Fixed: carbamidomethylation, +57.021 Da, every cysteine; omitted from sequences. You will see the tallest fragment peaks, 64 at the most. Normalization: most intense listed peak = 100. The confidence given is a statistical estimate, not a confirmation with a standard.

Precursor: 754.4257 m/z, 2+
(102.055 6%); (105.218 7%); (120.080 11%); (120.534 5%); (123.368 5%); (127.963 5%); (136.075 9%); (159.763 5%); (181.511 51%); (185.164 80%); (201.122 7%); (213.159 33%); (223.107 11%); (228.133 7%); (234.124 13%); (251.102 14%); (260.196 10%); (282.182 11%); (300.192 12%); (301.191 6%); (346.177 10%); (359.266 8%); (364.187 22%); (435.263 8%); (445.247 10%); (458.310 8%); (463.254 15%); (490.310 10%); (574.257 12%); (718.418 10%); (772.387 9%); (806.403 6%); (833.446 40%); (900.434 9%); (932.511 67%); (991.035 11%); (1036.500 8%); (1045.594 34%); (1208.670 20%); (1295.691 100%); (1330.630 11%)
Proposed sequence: VISYLVDLDMVLK (firm, 99%)
Mods: none
Formula: C70H118N14O20S
Intensity explained: 74%
Cleavages seen: 9 of 12
Organism: Homo sapiens
Peptide ends: one end was not made by the enzyme
Ion assignments:
y2: 260.196
y3: 359.266
y4: 490.310
y6: 718.418
y7: 833.446
y8: 932.511
y9: 1045.594
y10: 1208.670
y11: 1295.691
b2: 213.159
b3: 300.192
b4: 463.254
b3-H2O: 282.182
b4-H2O: 445.247
a2: 185.164
a4: 435.263
internal IS: 201.122
internal SY-CO: 223.107
internal SY: 251.102
internal ISY-H2O: 346.177
internal ISY: 364.187
immonium Y: 136.075

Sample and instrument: Sample from Homo sapiens. The study asks which post-translational modifications leucyl-tRNA synthetase (LARS) acquires when cells are stimulated with amino acids, linked to its lysosomal, mTORC1-activating role. FLAG-tagged LARS expressed in HEK293T cells was affinity-purified after 24 h amino acid starvation or after 1 h amino acid restimulation, and the LARS gel band was analysed for phosphorylation. Digestion: trypsin. Instrument | Orbitrap Eclipse.